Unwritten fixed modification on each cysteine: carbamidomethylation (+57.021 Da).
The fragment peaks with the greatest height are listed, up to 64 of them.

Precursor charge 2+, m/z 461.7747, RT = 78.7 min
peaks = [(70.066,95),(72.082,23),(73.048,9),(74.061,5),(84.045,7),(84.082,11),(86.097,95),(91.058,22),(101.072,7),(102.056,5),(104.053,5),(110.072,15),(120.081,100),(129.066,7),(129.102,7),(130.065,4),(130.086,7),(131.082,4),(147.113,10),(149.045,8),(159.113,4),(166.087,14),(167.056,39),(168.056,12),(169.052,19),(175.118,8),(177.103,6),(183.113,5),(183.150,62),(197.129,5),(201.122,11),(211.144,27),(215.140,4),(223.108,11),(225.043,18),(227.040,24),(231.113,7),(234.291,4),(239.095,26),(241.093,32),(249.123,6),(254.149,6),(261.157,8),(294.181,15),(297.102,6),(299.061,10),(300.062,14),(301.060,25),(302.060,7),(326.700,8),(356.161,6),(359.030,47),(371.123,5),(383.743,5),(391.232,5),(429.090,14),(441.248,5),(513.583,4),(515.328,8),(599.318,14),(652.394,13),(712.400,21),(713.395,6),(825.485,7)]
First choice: PILTGFFK
ID confidence: good
Other candidates: n/a
Molecular formula: C47H71N9O10
Monoisotopic mass: 921.5324 Da
Share of listed intensity explained: 47%
Bonds covered: 6 of 7
Cleavage: one end was not made by the enzyme
Annotated peaks: 147.11 y1, 294.18 y2, 441.25 y3, 599.32 y5, 712.40 y6, 825.49 y7, 211.14 b2, 129.10 y1-H2O, 130.09 y1-NH3, 183.15 a2, 197.13 internal-LT-H2O, 215.14 internal-LT, 70.07 imm. P, 74.06 imm. T, 84.08 imm. K-NH3, 86.10 imm. L/I, 120.08 imm. F

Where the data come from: The protease here was trypsin. How were the ions fragmented? By HCD.